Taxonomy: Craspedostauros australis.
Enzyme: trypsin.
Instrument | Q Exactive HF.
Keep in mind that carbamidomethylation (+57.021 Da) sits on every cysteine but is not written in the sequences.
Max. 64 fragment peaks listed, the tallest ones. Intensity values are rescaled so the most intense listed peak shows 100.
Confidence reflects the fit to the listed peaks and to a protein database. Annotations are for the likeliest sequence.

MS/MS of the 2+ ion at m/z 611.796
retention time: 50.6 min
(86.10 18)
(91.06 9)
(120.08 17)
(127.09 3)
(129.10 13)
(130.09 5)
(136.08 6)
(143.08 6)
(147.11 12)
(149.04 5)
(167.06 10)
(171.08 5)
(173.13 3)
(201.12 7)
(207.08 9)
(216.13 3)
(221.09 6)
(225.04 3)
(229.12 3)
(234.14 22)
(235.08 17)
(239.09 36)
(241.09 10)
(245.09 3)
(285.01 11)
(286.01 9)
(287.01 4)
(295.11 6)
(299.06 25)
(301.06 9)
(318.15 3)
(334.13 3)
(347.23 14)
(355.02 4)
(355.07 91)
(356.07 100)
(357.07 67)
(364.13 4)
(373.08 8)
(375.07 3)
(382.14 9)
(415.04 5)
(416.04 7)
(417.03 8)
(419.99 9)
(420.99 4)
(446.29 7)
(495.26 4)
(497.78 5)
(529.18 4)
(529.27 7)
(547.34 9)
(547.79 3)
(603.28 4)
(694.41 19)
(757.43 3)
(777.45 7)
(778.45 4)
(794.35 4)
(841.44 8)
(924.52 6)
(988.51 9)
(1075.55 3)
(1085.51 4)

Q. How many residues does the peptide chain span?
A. Peptide length = 10 residues.

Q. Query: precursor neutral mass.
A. 1221.577 Da, calculated as (m/z − 1.00728) × 2.

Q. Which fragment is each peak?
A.
mz,ion
86.10,imm. L/I
120.08,imm. F
129.10,y1-H2O
130.09,y1-NH3
147.11,y1
171.08,b2-CH4SO
207.08,a2
216.13,y2-H2O
234.14,y2
235.08,b2
318.15,b3-CH4SO
347.23,y3
364.13,b3-H2O
382.14,b3
446.29,y4
529.18,b4
529.27,y9-H2O²⁺
547.34,y5
603.28,prec-NH3²⁺
694.41,y6
841.44,y7
988.51,y8
1075.55,y9

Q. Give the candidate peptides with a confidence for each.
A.
1) M[Oxidation]SFM[Oxidation]FTVLSK	0.99

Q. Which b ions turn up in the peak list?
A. b2, b3 and b4.

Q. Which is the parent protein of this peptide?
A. Glutamyl/glutaminyl-tRNA synthetase class Ib catalytic domain-containing protein (CAUS1442_LOCUS7914, A0A7R9ZP33), residues 6 to 15.